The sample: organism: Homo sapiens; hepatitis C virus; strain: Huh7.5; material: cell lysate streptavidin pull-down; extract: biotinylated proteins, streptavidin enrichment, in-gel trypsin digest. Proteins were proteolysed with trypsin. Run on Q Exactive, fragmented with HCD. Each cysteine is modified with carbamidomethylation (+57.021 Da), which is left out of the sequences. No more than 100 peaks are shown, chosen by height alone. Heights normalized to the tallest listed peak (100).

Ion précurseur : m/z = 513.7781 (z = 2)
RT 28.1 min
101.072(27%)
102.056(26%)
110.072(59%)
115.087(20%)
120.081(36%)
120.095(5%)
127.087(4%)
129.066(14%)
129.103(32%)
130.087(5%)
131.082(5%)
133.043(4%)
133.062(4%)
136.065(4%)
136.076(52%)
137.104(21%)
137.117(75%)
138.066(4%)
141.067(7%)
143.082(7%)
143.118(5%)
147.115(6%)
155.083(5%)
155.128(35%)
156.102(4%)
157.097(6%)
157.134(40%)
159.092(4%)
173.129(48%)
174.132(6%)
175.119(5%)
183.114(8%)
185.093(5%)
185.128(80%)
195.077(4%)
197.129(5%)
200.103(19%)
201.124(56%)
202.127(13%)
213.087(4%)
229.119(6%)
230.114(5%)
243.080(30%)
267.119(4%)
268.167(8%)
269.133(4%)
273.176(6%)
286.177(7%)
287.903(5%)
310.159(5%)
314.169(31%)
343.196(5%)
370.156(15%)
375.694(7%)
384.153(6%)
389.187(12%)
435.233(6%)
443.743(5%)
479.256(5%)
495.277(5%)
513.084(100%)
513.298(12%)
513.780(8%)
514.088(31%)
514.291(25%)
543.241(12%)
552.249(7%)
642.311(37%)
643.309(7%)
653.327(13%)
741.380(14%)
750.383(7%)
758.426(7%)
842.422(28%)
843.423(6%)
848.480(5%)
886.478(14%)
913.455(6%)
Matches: {"LATVVNDER(+10)": 0.99}
PTMs: a heavy SILAC label on R9 | Chemical formula: C36[13C]6H73N9[15N]4O16 | Calculated monoisotopic mass: 1025.5381 Da | Error: +3.5 ppm | Explained intensity: 24% | Bonds covered: 7 of 8 | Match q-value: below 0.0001 | Neutral mass: 1025.542 Da | Order taken from the database: N6-D7
Matched peaks:
102.056: imm E
157.134: a2
185.128: b2
268.167: b3-H2O
286.177: b3
314.169: y2
513.780: prec++
543.241: y4
642.311: y5
643.309: y5 M+1
741.380: y6
842.422: b8
843.423: b8 M+1
913.455: y8